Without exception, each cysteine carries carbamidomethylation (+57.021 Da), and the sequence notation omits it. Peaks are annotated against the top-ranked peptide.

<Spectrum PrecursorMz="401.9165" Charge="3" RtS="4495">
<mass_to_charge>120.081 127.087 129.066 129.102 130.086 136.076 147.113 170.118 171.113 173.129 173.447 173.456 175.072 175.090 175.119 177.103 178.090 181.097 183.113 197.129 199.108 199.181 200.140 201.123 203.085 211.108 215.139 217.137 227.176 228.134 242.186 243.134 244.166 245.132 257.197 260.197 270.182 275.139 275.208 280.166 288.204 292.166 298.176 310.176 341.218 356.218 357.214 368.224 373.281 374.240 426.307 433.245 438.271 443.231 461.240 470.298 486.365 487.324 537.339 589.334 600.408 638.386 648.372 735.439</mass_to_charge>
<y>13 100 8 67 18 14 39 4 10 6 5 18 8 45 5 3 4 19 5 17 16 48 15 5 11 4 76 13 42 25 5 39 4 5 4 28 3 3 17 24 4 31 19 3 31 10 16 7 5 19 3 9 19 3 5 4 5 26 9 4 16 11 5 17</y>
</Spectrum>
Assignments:
- 147.113: y1+
- 275.208: y2+
- 438.271: y3+
- 537.339: y4+
- 638.386: y5+
- 735.439: y6+
- 368.224: y6++
- 227.176: b2+
- 356.218: b3+
- 129.102: y1-H2O+
- 130.086: y1-NH3+
- 257.197: y2-H2O+
- 199.181: a2+
- 280.166: int. PTV-H2O
- 298.176: int. PTV
- 461.240: int. PTVY
- 589.334: int. PTVYK
- 136.076: imm Y
Sequences that fit:
* ILEIPTVYKK (almost certain, 99%)
Modified residues: none
Formula: C58H98N12O15
Monoisotopic mass: 1202.7275 Da
Explained intensity: 35%
Backbone bonds with an ion: 8 of 9
Protein match: Pyrrolidone-carboxylate peptidase (pcp, Q8RI83)

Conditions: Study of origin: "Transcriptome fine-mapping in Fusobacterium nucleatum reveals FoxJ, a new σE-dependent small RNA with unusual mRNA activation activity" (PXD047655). Sample origin: Fusobacterium nucleatum subsp. nucleatum ATCC 23726. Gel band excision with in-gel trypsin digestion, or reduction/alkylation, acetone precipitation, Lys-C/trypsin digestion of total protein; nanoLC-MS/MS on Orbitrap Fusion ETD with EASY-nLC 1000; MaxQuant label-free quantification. Recorded for this sample: strain: ATCC 23726; material: cells; genome: NZ_CP028109.1. The enzyme used for digestion was trypsin. How were the spectra acquired? On Orbitrap Fusion, using HCD.